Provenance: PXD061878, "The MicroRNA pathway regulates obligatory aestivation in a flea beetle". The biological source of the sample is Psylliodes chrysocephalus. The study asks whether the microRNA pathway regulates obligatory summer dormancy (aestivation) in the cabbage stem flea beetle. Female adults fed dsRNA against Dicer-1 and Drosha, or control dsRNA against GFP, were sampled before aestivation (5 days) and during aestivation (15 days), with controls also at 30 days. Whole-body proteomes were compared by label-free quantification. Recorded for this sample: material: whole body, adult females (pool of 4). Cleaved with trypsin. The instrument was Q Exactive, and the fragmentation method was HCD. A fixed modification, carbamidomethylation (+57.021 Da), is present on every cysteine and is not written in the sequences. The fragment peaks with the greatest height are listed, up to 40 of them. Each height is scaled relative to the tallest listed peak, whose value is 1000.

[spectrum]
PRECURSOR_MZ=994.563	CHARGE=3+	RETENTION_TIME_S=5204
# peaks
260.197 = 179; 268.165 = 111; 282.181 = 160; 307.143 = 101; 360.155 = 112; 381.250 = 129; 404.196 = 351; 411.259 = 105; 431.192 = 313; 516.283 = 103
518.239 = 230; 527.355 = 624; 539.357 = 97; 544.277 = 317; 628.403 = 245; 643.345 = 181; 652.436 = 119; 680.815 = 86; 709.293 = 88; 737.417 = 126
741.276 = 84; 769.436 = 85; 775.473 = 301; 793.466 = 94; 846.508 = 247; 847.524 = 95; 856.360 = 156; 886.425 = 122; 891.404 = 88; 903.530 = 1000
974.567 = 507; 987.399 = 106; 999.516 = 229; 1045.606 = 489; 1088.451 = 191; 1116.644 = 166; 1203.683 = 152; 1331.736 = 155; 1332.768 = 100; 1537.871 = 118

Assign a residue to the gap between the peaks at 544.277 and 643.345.
That is a gap of 99.068, so it matches valine (V) (residue mass 99.068).

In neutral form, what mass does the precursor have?
The expression (m/z − 1.00728) × 3 evaluates to 2980.667 Da.

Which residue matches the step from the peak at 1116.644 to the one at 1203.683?
For a gap of 87.039, the match is serine (S), with residue mass 87.032.

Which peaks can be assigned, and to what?
mz,ion
260.197,y2
268.165,int. PAV
282.181,int. PAI
360.155,b3
381.250,int. PAIV
411.259,int. PSIL
431.192,b4
516.283,a5
527.355,y5
544.277,b5
628.403,y6
643.345,b6
769.436,b14 2+
775.473,y7
846.508,y8
886.425,b8
903.530,y9
974.567,y10
999.516,b9
1045.606,y11
1116.644,y12
1203.683,y13
1331.736,y15
1537.871,b14

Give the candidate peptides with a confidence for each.
DFPAIVNEIKPSILIGASAAAGAFTPAVLK (confidence 0.99)
Likely co-fragmented peptide: M[Oxidation]MMAM[Oxidation]IDQACSSTVEEMLEMLNPCK, 3+, precursor 994.75. Ions: y2 307.143, y3 404.196, y4 518.239, b6 741.276, y7 891.404